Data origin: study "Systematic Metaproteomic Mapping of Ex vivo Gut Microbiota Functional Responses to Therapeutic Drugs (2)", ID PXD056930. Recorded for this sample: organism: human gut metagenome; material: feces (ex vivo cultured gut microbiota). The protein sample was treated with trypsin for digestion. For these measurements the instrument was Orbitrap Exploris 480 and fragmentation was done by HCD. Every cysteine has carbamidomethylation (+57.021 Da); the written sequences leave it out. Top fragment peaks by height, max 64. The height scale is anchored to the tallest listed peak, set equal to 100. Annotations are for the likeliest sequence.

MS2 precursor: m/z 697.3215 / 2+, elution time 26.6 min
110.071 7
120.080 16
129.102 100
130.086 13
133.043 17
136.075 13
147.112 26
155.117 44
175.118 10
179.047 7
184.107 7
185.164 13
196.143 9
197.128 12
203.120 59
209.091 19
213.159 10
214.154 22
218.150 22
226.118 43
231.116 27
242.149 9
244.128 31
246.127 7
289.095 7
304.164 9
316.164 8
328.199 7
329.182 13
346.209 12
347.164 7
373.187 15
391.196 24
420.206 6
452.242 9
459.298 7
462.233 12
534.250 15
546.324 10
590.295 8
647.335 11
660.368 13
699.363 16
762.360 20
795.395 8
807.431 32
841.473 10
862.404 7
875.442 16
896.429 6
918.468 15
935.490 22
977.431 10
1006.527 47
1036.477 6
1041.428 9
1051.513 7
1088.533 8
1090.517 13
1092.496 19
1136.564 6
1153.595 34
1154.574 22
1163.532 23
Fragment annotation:
y_1 +K: 147.112
y_4 +ASD: 420.206
y_5 +N: 534.250
y_6 +I: 647.335
y_7 +D: 762.360
y_8 +L: 875.442
y_10 +GC: 1092.496
y_11 +A: 1163.532
b_2 +VM: 231.116
y_1-H2O: 129.102
y_1-NH3: 130.086
y_2-H2O: 244.128
a_2: 203.120
AGC internal: 289.095
Imm-C(cam): 133.043
Candidate peptides:
  VMAGCLDINASDK: 90%
Modified residues: only the fixed ones; Elemental formula: C56H96N16O21S2; Monoisotopic mass: 1392.6377 Da; Precursor error: -6.7 ppm; Cleavages seen: 8 of 12; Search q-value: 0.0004; Measured neutral mass: 1392.628 Da